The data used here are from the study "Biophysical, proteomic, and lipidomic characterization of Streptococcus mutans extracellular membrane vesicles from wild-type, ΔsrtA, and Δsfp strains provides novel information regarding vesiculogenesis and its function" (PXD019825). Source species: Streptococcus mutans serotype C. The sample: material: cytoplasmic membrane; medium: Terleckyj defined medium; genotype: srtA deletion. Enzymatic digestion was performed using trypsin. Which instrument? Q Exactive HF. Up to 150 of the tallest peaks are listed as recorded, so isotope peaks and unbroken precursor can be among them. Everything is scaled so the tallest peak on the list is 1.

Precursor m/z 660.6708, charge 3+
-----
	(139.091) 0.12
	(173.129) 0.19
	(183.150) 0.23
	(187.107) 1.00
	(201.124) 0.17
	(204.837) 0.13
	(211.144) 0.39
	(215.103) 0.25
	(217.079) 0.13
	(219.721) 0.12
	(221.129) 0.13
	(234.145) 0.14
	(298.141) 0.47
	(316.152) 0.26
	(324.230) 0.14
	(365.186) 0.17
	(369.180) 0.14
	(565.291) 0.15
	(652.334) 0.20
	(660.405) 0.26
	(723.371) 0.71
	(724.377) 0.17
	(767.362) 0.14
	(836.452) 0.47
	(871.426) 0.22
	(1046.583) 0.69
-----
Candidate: DVTATVDTMPLIASSIMSK
Assignment confidence: confident, 99%
Not ruled out: n/a
Chemical formula: C84H146N20O30S2
Monoisotopic mass: 1978.9955 Da
Error: -2.5 ppm
Matched intensity: 81%
Source protein: Pyrimidine-nucleoside phosphorylase (pdp, Q8DU33)
Protein positions: 169-187
Organism: Streptococcus mutans
Order not shown by the fragments: D1-V2, A4-M9, P10-L11, S14-I16, S18-K19
What each peak is: 234.145 y(2) | 365.186 y(3) | 652.334 y(6) | 723.371 y(7) | 836.452 y(8) | 1046.583 y(10) | 215.103 b(2) | 316.152 b(3) | 298.141 b(3)-H2O | 369.180 b(4)-H2O | 187.107 a(2) | 173.129 internal VT-CO | 183.150 internal PL-CO | 201.124 internal VT | 211.144 internal PL | 324.230 internal PLI | 724.377 y(7) iso1